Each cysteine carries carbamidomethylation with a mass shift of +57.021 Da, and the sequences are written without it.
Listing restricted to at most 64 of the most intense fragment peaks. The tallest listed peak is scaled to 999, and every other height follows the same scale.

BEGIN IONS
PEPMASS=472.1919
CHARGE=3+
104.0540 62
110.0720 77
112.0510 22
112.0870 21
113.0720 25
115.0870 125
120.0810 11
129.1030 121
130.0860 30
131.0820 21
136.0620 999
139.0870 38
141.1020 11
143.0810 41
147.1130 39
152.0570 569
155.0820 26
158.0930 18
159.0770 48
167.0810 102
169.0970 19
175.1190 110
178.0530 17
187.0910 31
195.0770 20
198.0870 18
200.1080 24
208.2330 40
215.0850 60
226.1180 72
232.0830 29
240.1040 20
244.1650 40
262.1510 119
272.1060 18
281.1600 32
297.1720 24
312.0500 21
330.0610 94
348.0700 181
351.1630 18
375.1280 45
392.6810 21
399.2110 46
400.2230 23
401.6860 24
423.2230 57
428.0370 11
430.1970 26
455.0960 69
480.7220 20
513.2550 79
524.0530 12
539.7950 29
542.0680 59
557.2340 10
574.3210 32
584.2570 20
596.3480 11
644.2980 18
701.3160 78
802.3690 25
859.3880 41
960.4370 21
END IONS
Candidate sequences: {"AAT[Phospho]MTGTGMNHSR": 0.99}
PTMs: phosphorylation on T3
Molecular formula: C51H88N19O22PS2
Error: +0.6 ppm
Backbone bonds with an ion: 10 of 12
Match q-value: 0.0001
Species: Neurospora crassa
Assignments:
175.1190: y1
262.1510: y2
399.2110: y3
200.1080: y3^2
513.2550: y4
644.2980: y5
701.3160: y6
351.1630: y6^2
802.3690: y7
401.6860: y7^2
859.3880: y8
430.1970: y8^2
960.4370: y9
480.7220: y9^2
143.0810: b2
158.0930: y1-NH3
392.6810: y7-H2O^2
226.1180: b3-H3PO4
115.0870: a2
104.0540: imm M
110.0720: imm H
112.0870: imm R-NH3

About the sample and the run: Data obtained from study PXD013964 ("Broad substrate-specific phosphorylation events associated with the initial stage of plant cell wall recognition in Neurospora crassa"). The sample was prepared from Neurospora crassa. Sample details: strain: FGSC 2489; genotype: wild type; medium: Vogel's salts, pre-grown on 2% sucrose; treatment: D-glucose; dose: 2 mM; time: 2 minute; extract: IMAC phosphopeptide enrichment. Digestion: trypsin. Spectra from Q Exactive.